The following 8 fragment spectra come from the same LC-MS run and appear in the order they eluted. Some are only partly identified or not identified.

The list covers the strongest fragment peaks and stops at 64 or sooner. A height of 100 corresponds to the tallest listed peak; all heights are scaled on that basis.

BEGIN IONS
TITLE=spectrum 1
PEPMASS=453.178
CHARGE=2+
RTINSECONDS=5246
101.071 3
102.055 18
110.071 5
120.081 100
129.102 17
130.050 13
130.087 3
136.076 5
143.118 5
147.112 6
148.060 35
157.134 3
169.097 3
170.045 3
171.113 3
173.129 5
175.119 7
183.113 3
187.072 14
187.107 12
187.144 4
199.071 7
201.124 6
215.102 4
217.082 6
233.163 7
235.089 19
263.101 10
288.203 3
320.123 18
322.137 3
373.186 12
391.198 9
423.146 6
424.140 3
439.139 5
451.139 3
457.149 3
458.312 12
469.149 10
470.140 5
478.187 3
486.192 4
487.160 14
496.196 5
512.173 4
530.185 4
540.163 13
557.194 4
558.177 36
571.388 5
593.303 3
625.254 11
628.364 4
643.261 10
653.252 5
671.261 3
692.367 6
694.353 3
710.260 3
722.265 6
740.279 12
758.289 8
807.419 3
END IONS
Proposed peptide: FDGVDISE with an aluminium ion in place of three protons (+23.958 Da) (unlocalised)
P(correct): 90%
Runners-up: none in contention
Neutral mass: 904.341 Da
Ion assignments:
ion	m/z
y1	148.060
y2	235.089
y4	487.160
b2	263.101
b3	320.123
b5	558.177
b6	671.261
b7	758.289
y1-H2O	130.050
y2-H2O	217.082
y4-H2O	469.149
b5-H2O	540.163
b6-H2O	653.252
b7-H2O	740.279
a5	530.185
a6	643.261
int. IS-CO	173.129
int. IS-H2O	183.113
int. IS	201.124
imm E	102.055
imm F	120.081

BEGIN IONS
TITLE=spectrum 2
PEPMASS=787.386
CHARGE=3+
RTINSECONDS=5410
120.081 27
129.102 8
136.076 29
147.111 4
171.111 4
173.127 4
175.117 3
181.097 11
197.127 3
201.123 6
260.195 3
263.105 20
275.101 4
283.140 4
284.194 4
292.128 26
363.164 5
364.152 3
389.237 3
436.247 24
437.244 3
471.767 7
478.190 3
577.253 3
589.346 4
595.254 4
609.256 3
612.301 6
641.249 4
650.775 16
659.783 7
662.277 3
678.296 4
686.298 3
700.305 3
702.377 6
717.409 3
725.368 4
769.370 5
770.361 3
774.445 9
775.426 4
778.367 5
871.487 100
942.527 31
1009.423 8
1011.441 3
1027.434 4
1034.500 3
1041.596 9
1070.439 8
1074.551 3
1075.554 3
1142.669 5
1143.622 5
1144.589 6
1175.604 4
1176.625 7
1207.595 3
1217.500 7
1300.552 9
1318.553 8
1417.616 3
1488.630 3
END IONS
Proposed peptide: YQADYKDDAFTVAPGQSIELK at M+1
P(correct): 80%
Runners-up: YQADYKDDAFTVAPGQSLELK at M+1 (20%)
Neutral mass: 2359.136 Da (M+1 peak)
Ion assignments, taking the likeliest candidate:
ion	m/z
y1	147.111
y2	260.195
y3	389.237
y5	589.346
y6	717.409
y7	774.445
y8	871.487
y8++	436.247
y9	942.527
y9++	471.767
y10	1041.596
y19++	1034.500
b2	292.128
b3	363.164
b4	478.190
b5	641.249
b9	1070.439
b10	1217.500
b10++	609.256
b11	1318.553
b11++	659.783
b12	1417.616
b13	1488.630
y1-H2O	129.102
b2-NH3	275.101
b11-H2O	1300.552
b11-H2O++	650.775
b12-H2O++	700.305
int. VA	171.111
int. TV-CO	173.127
int. TV	201.123
int. PGQ	283.140
imm F	120.081
imm Y	136.076

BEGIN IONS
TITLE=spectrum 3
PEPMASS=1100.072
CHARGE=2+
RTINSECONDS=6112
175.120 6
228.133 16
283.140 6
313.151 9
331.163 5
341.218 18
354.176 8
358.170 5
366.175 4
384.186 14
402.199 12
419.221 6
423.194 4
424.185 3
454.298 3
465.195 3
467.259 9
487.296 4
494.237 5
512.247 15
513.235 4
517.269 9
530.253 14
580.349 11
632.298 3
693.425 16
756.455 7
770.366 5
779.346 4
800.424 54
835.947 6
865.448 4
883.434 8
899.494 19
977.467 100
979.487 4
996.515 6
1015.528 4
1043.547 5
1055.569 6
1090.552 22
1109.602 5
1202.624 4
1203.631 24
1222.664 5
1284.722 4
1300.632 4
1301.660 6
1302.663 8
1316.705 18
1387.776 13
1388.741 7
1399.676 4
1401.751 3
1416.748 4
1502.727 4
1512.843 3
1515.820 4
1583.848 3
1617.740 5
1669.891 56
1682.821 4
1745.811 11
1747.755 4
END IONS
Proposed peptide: TASAAQPGQAILIPTFN[Deamidated]GGNAAK
P(correct): 98%
Runners-up: none in contention
Monoisotopic mass: 2198.1331 Da
Explained intensity: 61%
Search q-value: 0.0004
Neutral mass: 2198.129 Da
Ion assignments:
ion	m/z
y6	517.269
y7	632.298
y10	977.467
y11	1090.552
y12	1203.631
y13	1316.705
y14	1387.776
y15	1515.820
y17	1669.891
y18++	899.494
b4	331.163
b5	402.199
b6	530.253
b10	883.434
b11	996.515
b12	1109.602
b13	1222.664
b4-H2O	313.151
b5-H2O	384.186
b6-H2O	512.247
b6-NH3	513.235
b11-NH3	979.487
int. QPG	283.140
int. AQPG	354.176
int. SAAQ	358.170
int. PGQAI	467.259
int. PGQAIL	580.349

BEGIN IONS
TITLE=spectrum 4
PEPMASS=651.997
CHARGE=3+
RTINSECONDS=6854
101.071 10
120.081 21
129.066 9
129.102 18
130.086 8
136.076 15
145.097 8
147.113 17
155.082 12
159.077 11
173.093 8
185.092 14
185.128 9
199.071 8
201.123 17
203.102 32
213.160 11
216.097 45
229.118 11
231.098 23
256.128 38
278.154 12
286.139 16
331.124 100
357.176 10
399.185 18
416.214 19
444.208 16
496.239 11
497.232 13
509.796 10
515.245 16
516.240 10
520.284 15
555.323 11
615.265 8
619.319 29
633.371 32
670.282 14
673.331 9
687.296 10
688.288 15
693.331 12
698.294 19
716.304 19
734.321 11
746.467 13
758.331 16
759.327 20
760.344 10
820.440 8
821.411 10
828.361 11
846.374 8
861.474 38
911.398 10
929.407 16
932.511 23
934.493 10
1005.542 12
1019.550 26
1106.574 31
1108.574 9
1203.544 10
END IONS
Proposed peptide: TEEATTTLSSADIIEIMK at M+1
P(correct): 99%
Runners-up: none in contention
Monoisotopic mass: 1951.9660 Da
Explained intensity: 29%
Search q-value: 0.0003
Neutral mass: 1952.969 Da (M+1 peak)
Ion assignments:
ion	m/z
y1	147.113
y2	278.154
y4	520.284
y5	633.371
y7	861.474
y8	932.511
y9	1019.550
y10	1106.574
b2	231.098
b7	734.321
y1-H2O	129.102
y1-NH3	130.086
b6-H2O	615.265
b7-H2O	716.304
a2	203.102

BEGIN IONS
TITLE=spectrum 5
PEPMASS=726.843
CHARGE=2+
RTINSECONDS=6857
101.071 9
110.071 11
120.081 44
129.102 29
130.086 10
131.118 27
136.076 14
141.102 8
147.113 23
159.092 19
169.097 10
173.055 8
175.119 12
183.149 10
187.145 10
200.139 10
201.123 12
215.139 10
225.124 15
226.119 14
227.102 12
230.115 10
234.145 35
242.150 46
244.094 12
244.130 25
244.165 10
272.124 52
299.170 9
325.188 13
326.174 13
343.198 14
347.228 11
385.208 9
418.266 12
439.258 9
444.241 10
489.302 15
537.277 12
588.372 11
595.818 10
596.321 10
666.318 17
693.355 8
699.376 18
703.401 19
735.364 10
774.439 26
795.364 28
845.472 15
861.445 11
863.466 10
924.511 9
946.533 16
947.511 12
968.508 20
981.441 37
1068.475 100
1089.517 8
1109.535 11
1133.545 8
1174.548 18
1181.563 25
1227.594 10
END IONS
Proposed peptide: N[Deamidated]GVISWEETFNR
P(correct): 98%
Runners-up: none in contention
Monoisotopic mass: 1451.6681 Da
Explained intensity: 35%
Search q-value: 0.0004
Neutral mass: 1451.671 Da
Ion assignments:
ion	m/z
y1	175.119
y4	537.277
y5	666.318
y6	795.364
y7	981.441
y8	1068.475
y9	1181.563
b2	173.055
b3	272.124
b4	385.208
a3	244.130
imm F	120.081
imm W	159.092

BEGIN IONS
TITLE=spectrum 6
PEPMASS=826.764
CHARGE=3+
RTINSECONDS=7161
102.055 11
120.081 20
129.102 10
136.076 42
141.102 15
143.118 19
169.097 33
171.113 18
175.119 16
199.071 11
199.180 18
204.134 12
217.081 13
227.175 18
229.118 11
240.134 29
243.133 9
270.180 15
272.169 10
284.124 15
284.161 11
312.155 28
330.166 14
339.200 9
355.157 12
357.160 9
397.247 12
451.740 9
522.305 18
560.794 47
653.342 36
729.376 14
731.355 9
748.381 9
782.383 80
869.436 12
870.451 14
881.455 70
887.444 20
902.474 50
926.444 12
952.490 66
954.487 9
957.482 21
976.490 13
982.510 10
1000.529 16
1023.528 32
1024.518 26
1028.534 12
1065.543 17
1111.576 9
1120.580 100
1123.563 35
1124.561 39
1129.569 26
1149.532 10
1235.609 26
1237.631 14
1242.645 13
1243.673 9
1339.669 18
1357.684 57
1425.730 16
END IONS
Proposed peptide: ESLASGDKVLEIDPAAVEMSFIR at M+1
P(correct): 99%
Runners-up: none in contention
Monoisotopic mass: 2476.2519 Da
Explained intensity: 65%
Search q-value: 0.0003
Neutral mass: 2477.270 Da (M+1 peak)
Ion assignments:
ion	m/z
y1	175.119
y4	522.305
y5	653.342
y6	782.383
y7	881.455
y8	952.490
y9	1023.528
y10	1120.580
y10++	560.794
y11	1235.609
b2	217.081
b3	330.166
b9	887.444
b10	1000.529
b11	1129.569
b12	1242.645
b13	1357.684
y20-H2O++	1065.543
b2-H2O	199.071
b3-H2O	312.155
b9-H2O	869.436
b10-H2O	982.510
b13-H2O	1339.669
a1	102.055
int. PA-CO	141.102
int. AV-CO	143.118
int. PA	169.097
int. AV	171.113
int. ID	229.118
int. PAA	240.134
int. LE	243.133
int. DPA	284.124
int. PAAV	339.200
imm F	120.081

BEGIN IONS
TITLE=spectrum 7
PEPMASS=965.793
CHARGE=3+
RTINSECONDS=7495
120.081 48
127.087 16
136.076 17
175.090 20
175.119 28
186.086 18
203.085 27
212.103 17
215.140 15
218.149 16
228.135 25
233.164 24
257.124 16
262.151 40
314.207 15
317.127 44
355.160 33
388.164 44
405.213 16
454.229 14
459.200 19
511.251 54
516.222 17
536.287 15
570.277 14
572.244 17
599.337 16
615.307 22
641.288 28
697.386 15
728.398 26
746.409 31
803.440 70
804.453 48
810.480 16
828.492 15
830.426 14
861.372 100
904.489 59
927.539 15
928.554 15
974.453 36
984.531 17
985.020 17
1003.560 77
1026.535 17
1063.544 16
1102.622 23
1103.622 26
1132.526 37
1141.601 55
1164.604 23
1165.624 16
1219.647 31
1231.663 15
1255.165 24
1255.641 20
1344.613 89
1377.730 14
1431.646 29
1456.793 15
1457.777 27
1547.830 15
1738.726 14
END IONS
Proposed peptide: IFN[Deamidated]GISIPNSIC[Carbamidomethyl]FSPDGTIGYYTDSR
P(correct): 90%
Runners-up: none in contention
Monoisotopic mass: 2894.3433 Da
Explained intensity: 34%
Neutral mass: 2894.357 Da
Ion assignments:
ion	m/z
y1	175.119
y2	262.151
y5	641.288
y7	861.372
y8	974.453
y10	1132.526
y12	1344.613
y13	1431.646
y15	1738.726
b7	746.409
b6-H2O	615.307
b7-H2O	728.398
b10-H2O	1026.535
a2	233.164
int. ISI	314.207
imm F	120.081
imm Y	136.076

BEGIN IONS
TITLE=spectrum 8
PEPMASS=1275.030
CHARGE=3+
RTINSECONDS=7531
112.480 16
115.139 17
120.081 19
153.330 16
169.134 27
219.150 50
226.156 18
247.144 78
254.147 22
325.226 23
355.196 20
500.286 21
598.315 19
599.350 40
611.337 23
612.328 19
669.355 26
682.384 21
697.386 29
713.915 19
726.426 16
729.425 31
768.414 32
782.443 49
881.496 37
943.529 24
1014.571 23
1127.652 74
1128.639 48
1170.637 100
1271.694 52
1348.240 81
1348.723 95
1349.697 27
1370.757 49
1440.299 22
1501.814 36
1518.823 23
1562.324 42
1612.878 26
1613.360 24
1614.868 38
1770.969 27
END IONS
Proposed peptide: FVVGPVTSGVAIPVSDVLAEN[Deamidated]GVLMVTPTATAPDLTKR
P(correct): 85%
Runners-up: none in contention
Monoisotopic mass: 3822.0489 Da
Explained intensity: 64%
Neutral mass: 3822.068 Da
Ion assignments:
ion	m/z
y6	729.425
y11	1170.637
y12	1271.694
y13	1370.757
y14	1501.814
y15	1614.868
y17	1770.969
y26++	1348.723
y30++	1518.823
y31++	1562.324
y32++	1612.878
b2	247.144
b5	500.286
b6	599.350
b10	943.529
b11	1014.571
b12	1127.652
y7-H2O	782.443
b7-H2O	682.384
a2	219.150
int. GPVT	355.196
int. PVSDVL	611.337
imm F	120.081

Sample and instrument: Proteins were subjected to digestion with trypsin. The instrument in this experiment was Orbitrap Exploris 480; ions were fragmented by HCD.